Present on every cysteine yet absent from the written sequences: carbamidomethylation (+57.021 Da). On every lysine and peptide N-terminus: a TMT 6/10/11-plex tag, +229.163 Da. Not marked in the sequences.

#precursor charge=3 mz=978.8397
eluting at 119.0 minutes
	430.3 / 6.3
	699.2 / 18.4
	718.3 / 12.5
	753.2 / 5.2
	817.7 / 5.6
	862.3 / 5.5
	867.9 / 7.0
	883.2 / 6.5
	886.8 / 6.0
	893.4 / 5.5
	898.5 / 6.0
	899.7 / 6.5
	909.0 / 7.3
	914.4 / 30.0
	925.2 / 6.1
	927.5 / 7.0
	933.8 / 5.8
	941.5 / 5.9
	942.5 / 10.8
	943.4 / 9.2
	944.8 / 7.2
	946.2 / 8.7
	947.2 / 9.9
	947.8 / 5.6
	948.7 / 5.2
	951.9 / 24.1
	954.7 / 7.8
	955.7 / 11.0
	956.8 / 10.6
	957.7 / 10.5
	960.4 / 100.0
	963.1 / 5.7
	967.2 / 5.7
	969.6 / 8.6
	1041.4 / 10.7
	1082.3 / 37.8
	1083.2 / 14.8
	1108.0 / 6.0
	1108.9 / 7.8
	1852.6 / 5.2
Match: EAPTAPSPAQTLENSEPAPVSQLQSR
Match confidence: 90%
Next best: n/a
Modified residues: only the fixed ones | Formula: C122[13C]4H205N34[15N]O45 | Backbone bonds with an ion: 8 of 25 | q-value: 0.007 | Source protein: Septin-9 (SEPTIN9, Q9UHD8) | Protein positions: 197-222 | Taxon: Homo sapiens | Neutral mass: 2933.497 Da | Termini: one end was not made by the enzyme
Annotated peaks:
430.3 b2
699.2 b5
718.3 y6
862.3 b15++
883.2 b7
914.4 y8
942.5 y17++
1082.3 y10
1083.2 y10 iso1
1108.9 b20++
1852.6 b16

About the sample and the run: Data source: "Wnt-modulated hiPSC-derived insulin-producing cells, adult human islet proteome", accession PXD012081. Sample organism: Homo sapiens. Sample details: run type: fraction series; material: hiPSC-derived pancreatic endocrine cells and adult pancreatic islets (mixed in TMT pool); extract: basic pH reversed-phase peptide fraction. Proteins were cut into peptides with trypsin. MS instrument: Orbitrap Fusion | fragmentation: CID. Fragment masses are of low resolution, good to about 0.5 m/z.